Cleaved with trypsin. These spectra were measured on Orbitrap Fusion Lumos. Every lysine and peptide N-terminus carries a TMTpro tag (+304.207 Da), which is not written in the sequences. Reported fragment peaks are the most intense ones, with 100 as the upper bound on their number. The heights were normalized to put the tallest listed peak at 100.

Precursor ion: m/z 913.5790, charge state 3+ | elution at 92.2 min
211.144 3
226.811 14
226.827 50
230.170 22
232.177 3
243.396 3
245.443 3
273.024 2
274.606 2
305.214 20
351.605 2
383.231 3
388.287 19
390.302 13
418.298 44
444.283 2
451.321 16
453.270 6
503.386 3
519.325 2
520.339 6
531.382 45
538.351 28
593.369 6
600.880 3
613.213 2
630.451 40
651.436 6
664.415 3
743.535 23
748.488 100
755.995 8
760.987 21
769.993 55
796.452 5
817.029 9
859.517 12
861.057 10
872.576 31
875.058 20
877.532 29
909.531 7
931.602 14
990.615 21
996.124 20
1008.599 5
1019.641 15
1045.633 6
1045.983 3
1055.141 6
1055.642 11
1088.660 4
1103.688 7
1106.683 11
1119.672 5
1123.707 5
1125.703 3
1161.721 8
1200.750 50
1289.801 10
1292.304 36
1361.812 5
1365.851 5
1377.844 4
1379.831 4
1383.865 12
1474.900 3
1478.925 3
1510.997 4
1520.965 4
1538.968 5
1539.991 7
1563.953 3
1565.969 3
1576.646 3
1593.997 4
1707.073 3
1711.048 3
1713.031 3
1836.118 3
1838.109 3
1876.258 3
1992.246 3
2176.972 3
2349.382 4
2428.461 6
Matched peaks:
ion	m/z
y(4)	748.488
b(8)²⁺	769.993
y(8)	1200.750
b(2)	531.382
b(1)	418.298
b(3)	630.451
b(5)	872.576
y(5)	877.532
y(2)	538.351
b(4)	743.535
y(6)	990.615
b(8)-H2O²⁺	760.987
b(10)²⁺	875.058
intact tag	305.214
b(12)²⁺	996.124
y(1)	451.321
b(6)	1019.641
b(11)²⁺	931.602
a(1)	390.302
y(5)-H2O	859.517
y(13)²⁺+i	1055.642
b(7)	1106.683
y(9)²⁺	817.029
y(7)	1103.688
y(13)²⁺	1055.141
y(2)-H2O	520.339
y(3)	651.436
int. PIIE	453.270
int. EFSK	796.452
b(8)	1538.968
b(7)-H2O	1088.660
b(8)-H2O	1520.965
int. PI	211.144
y(8)²⁺	600.880
a(2)	503.386
Match: LLVLEFSKPIIEPLSK
Assignment confidence: 99%
Could also be: nothing close
PTMs: only the fixed ones
Monoisotopic mass: 2737.7179 Da
Error: -1.0 ppm
Observed mass: 2737.715 Da